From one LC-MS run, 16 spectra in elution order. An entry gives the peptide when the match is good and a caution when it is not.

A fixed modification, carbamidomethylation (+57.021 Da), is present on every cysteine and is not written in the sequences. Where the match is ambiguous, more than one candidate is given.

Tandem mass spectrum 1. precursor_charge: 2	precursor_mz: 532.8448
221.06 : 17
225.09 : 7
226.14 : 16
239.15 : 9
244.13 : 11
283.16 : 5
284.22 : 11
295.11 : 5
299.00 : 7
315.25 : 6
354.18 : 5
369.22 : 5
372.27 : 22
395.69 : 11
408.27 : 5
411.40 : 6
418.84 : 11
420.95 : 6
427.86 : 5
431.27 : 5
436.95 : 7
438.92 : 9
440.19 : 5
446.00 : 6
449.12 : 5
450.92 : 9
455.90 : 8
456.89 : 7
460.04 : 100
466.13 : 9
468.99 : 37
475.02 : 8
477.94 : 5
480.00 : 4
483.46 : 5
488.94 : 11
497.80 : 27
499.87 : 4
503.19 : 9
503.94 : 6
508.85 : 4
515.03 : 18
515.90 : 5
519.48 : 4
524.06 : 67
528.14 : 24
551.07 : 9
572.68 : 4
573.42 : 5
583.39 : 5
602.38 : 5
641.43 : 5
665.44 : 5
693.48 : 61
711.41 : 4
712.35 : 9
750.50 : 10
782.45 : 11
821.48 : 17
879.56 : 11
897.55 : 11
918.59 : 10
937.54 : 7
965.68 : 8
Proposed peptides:
1. VSAKPLPPKK	40%
Fragment annotation: y3-H2O+ = 354.18 | b4-NH3+ = 369.22 | y3+ = 372.27 | b9++ = 460.04 | b5-NH3+ = 466.13 | y4+ = 468.99 | prec-H2O++ = 524.06 | a7+ = 665.44 | b7+ = 693.48 | b9+ = 918.59 | y9+ = 965.68

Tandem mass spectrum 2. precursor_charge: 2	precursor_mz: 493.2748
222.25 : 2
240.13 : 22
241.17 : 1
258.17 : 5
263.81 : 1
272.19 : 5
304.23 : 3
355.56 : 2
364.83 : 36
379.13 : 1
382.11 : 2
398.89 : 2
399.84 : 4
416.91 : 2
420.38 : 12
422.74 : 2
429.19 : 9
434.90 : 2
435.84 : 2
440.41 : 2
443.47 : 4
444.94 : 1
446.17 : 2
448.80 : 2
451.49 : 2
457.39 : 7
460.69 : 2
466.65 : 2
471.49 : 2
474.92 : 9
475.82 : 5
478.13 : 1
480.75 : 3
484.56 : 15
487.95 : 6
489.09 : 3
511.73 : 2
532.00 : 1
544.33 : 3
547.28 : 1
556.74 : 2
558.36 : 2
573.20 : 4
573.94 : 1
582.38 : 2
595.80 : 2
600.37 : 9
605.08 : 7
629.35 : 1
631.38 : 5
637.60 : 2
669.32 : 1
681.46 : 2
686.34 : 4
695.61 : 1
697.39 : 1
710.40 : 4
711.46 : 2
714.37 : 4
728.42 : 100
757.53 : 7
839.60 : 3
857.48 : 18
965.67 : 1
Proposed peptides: no reliable match

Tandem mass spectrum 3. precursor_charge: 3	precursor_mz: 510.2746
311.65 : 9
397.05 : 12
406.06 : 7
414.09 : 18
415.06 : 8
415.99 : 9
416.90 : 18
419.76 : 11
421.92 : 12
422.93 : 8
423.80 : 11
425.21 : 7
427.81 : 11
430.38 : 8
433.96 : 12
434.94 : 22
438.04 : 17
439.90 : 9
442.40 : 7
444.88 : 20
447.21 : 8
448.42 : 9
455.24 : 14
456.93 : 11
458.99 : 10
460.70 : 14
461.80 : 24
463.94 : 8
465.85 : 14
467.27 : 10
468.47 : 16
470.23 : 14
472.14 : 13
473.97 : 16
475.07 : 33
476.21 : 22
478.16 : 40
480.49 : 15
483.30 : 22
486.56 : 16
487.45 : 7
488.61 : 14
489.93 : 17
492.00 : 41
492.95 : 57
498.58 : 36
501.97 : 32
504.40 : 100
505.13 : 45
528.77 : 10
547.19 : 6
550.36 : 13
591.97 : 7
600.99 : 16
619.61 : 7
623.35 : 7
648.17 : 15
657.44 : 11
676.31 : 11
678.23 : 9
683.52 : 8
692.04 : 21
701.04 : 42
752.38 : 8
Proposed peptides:
1. KSLTPNHQKSSSSK	99%
PTMs: none | Explained intensity: 24% | Bond coverage: 5 of 13 | Source protein: Caveolae-associated protein 2 (CAVIN2, A0A6J0UZT4)
Fragment annotation: b4+ = 430.38 | y8++ or b8-H2O++ = 444.88 | y9++ = 501.97 | prec-H2O+++ = 504.40 | y10++ = 550.36 | y11-H2O++ = 591.97 | y11++ = 600.99 | y12++ = 657.44 | b13++ or y13-H2O++ = 692.04 | y13++ = 701.04

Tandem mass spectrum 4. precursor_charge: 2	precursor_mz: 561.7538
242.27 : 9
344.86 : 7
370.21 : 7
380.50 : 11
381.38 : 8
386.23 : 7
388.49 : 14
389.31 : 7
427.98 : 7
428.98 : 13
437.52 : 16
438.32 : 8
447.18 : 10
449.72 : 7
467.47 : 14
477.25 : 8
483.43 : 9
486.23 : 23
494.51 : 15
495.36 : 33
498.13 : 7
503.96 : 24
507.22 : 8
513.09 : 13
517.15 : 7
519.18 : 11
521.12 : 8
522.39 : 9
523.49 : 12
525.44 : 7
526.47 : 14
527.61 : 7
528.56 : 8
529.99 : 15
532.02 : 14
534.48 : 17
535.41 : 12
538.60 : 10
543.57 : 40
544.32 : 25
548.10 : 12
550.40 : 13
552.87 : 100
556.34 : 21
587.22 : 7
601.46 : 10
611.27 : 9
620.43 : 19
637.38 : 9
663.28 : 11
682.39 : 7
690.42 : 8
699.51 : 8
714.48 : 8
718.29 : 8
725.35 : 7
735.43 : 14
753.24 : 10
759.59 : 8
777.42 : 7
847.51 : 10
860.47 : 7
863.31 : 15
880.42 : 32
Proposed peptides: not identified

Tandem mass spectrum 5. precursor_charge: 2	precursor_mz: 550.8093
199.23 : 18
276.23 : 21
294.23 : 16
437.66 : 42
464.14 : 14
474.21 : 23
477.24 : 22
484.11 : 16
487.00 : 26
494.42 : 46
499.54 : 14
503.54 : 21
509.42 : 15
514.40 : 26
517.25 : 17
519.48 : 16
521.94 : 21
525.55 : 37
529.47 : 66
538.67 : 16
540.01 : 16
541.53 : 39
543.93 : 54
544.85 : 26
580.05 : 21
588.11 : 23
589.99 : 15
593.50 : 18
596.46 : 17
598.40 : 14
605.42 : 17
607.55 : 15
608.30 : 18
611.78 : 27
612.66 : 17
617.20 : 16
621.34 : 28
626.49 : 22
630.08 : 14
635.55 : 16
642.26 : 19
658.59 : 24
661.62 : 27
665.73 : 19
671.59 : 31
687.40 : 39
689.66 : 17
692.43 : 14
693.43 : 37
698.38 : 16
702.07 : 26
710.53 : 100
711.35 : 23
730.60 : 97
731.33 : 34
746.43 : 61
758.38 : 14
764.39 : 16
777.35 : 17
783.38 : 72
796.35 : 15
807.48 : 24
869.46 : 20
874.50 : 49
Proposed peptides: no confident match

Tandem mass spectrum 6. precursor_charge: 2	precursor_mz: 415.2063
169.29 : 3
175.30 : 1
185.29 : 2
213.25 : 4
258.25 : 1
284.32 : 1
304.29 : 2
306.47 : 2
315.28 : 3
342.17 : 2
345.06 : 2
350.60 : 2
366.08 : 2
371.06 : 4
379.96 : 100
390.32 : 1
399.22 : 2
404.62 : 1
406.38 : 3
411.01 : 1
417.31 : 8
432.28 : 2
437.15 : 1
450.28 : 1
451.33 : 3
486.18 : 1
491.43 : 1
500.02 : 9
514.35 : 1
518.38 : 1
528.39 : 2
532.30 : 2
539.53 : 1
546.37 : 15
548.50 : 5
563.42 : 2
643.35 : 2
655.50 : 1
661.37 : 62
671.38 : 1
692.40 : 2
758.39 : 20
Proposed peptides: unknown

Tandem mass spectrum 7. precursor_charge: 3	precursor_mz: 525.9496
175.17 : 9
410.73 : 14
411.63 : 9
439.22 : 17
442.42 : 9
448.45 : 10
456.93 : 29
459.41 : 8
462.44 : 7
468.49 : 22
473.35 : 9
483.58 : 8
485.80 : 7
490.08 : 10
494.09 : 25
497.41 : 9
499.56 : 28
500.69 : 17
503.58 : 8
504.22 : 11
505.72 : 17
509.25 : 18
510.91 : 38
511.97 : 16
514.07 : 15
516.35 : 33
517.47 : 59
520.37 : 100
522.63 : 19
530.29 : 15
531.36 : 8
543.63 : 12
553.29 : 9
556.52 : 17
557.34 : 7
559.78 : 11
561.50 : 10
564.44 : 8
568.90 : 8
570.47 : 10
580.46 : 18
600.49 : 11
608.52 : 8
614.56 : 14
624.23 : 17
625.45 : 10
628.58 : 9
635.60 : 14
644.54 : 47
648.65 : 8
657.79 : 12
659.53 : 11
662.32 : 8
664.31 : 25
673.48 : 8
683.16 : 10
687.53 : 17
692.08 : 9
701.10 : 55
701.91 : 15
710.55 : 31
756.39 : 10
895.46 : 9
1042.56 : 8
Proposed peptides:
1. GTIQRAERFPASSR	90%
PTMs: none | Explained intensity: 30% | Bond coverage: 6 of 13 | Source protein: LIM domain-binding protein 3 isoform X1 (LDB3, A0A6J0ULN4)
Fragment annotation: y1+ = 175.17 | b8++ = 456.93 | y9++ = 510.91 | y5+ = 517.47 | prec-H2O+++ = 520.37 | b9++ = 530.29 | b5+ = 556.52 | b5+ isotope = 557.34 | b11++ = 614.56 | y6+ = 664.31 | b7+ = 756.39

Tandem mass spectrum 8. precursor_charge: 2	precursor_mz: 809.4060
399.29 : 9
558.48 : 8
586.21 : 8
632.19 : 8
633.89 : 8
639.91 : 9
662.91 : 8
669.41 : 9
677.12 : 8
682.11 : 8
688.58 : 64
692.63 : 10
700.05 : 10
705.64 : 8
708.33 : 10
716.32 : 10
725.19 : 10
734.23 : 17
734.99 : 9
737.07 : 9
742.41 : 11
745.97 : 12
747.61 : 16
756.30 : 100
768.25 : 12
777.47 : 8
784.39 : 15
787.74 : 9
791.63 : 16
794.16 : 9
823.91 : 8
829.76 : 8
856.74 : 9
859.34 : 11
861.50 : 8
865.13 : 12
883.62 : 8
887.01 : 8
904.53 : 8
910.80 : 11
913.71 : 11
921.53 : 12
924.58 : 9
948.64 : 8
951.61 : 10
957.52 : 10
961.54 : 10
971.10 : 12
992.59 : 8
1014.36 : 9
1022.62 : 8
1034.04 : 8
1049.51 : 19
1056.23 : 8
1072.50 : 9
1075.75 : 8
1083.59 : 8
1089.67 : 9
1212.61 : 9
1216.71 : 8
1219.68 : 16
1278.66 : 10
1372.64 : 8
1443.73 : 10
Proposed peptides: unassigned

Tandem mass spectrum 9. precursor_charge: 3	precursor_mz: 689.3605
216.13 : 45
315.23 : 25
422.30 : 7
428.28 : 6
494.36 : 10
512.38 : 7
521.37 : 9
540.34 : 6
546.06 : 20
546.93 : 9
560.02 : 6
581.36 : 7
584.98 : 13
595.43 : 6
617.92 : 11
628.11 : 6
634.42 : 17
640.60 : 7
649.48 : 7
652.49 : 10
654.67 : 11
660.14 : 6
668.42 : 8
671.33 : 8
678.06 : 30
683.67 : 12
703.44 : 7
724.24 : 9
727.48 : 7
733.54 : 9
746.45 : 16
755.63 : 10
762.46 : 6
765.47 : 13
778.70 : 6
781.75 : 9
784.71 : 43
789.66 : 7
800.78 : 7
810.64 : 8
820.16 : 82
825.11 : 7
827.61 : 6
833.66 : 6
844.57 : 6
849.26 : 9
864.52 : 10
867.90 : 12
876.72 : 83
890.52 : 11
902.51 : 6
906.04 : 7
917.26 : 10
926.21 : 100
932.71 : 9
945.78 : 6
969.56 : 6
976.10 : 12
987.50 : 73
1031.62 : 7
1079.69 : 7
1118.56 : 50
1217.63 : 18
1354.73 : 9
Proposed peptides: no confident match

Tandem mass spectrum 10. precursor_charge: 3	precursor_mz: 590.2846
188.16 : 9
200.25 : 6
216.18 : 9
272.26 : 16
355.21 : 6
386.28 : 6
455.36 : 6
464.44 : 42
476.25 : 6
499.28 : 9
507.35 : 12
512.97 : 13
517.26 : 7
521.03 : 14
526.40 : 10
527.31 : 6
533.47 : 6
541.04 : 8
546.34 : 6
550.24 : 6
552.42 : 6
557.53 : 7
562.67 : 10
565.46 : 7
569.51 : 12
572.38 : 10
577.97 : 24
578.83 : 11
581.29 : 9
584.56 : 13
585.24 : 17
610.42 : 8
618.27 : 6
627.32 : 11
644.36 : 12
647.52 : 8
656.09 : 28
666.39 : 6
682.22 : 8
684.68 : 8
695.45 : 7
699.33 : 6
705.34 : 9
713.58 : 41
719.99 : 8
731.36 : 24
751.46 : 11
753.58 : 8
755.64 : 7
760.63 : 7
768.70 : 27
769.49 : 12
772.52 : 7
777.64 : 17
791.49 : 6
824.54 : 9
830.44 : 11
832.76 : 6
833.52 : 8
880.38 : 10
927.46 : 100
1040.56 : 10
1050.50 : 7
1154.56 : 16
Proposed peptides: unknown

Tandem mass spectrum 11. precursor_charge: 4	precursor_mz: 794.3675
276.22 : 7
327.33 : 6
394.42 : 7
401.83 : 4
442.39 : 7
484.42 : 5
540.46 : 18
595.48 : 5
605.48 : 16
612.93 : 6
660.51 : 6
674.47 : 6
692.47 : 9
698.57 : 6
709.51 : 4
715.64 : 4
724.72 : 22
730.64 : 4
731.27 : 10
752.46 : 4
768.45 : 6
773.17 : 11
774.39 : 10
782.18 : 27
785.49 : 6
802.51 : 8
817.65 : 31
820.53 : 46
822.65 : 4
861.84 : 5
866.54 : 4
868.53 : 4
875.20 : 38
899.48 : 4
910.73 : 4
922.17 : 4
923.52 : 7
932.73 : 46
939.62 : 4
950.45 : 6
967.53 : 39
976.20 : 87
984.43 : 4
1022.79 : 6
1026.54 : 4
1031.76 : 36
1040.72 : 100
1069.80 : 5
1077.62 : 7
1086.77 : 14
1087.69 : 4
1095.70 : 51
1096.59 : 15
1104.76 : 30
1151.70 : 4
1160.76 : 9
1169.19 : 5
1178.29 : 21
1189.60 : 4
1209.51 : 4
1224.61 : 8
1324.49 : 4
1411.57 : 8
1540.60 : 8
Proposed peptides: no confident match

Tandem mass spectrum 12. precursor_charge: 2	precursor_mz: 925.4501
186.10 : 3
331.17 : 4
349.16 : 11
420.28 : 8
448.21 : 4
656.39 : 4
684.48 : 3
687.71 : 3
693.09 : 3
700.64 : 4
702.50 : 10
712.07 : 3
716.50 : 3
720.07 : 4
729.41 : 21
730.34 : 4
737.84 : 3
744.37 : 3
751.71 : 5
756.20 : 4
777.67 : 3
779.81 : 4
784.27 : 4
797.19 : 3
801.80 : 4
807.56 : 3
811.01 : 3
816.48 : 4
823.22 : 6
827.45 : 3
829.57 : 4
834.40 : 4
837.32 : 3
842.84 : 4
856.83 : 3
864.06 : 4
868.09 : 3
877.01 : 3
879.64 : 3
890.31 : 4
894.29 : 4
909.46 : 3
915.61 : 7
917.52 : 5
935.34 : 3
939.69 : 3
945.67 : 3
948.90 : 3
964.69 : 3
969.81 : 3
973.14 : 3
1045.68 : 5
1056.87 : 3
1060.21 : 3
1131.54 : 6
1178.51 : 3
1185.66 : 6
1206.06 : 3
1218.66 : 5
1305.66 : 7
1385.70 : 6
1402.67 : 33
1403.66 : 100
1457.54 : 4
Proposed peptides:
1. FSNVPSSSESVPAGELSR	90%
PTMs: none | Explained intensity: 29% | Bond coverage: 6 of 17 | Source protein: OCIA domain-containing protein 1 (OCIAD1, A0ABM5GI98)
Fragment annotation: b3-H2O+ = 331.17 | b3+ = 349.16 | a4+ = 420.28 | b4+ = 448.21 | y7+ = 729.41 | y7+ isotope = 730.34 | y9+ = 915.61 | b9-H2O+ = 917.52 | b9+ = 935.34 | y11+ = 1131.54 | y13+ = 1305.66 | y14-NH3+ = 1385.70 | y14+ = 1402.67

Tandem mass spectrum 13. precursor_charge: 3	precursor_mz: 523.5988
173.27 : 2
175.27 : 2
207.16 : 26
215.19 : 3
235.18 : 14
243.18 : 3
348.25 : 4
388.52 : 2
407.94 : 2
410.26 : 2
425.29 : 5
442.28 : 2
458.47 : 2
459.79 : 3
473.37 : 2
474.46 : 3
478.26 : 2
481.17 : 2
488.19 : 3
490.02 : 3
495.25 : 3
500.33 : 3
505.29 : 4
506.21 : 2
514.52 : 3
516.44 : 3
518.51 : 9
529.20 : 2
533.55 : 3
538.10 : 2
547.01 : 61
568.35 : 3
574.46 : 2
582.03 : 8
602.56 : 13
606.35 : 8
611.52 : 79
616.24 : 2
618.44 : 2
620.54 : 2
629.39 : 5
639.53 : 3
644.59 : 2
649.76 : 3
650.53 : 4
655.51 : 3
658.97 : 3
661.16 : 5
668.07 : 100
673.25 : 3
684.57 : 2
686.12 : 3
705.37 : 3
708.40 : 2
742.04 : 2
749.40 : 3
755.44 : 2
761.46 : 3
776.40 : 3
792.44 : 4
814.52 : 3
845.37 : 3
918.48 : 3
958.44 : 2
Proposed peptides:
1. SFLEGGEASFAAARR	98%
PTMs: none | Explained intensity: 67% | Bond coverage: 7 of 14 | Source protein: Oxaloacetate tautomerase fahd2, mitochondrial (LOC110072118, A0A6J0SLW4)
Fragment annotation: y1+ = 175.27 | a2+ = 207.16 | b2+ = 235.18 | b3+ = 348.25 | y8++ = 425.29 | y4+ = 473.37 | y10++ = 518.51 | y11++ = 547.01 | y12-H2O++ = 602.56 | y12++ = 611.52 | y13++ = 668.07

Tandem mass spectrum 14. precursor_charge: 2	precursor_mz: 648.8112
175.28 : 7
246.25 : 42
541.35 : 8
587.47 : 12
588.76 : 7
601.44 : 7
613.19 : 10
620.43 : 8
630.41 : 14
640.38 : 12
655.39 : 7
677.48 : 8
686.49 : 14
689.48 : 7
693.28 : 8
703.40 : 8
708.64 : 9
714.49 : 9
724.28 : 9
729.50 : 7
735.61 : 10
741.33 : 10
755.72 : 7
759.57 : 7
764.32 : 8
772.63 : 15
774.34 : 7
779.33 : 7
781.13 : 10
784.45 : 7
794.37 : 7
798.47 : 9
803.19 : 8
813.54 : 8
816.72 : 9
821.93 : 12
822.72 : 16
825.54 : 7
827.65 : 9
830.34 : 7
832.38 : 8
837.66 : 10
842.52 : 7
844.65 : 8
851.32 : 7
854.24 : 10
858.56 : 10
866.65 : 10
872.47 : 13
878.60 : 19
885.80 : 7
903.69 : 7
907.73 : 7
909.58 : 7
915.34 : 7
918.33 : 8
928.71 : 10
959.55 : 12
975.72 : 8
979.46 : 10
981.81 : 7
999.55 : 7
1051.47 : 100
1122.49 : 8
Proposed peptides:
1. [Acetyl]-MFSWVSRDAR	60%
Fragment annotation: y1+ = 175.28 | y2+ = 246.25 | b5+ = 693.28 | y6+ = 703.40 | y7-NH3+ = 872.47 | b7-H2O+ = 918.33 | y8-NH3+ = 959.55 | b8+ = 1051.47 | b9+ = 1122.49

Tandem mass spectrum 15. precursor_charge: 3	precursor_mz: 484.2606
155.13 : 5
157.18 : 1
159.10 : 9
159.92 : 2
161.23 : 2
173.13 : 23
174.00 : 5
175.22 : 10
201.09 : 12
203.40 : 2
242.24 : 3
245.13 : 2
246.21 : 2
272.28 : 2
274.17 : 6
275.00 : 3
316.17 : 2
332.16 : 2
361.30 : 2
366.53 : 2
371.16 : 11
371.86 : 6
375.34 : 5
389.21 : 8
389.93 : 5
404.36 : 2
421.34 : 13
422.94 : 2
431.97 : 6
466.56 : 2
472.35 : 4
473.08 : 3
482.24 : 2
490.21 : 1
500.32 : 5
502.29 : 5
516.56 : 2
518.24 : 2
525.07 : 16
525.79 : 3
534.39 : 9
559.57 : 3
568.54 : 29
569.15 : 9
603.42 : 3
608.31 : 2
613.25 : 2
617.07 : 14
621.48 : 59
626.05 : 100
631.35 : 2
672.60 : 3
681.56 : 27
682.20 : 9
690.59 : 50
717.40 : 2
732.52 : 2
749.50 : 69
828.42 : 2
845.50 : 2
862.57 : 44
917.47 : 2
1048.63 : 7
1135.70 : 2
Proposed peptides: no reliable match

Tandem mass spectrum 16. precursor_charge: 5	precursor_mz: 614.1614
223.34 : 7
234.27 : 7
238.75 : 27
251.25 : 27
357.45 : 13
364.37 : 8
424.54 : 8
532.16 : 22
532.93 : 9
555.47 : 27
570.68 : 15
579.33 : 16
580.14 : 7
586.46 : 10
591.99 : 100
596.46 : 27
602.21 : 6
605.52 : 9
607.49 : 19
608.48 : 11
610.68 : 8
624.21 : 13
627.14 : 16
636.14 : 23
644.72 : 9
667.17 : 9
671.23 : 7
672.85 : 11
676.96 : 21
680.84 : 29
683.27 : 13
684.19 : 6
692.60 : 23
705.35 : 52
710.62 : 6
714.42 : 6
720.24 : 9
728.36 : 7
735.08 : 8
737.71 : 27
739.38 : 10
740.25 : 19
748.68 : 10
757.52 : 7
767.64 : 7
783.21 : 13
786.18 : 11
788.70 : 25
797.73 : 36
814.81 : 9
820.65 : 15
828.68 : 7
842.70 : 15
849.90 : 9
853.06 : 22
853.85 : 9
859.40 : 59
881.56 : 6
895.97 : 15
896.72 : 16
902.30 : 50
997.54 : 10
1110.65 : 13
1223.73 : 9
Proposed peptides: no peptide assigned

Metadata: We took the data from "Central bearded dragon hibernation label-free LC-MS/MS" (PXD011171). Sample origin: Pogona vitticeps. Enzyme: trypsin. Analysis was carried out on Orbitrap Fusion Lumos. Fragment m/z values are accurate only to about 0.5.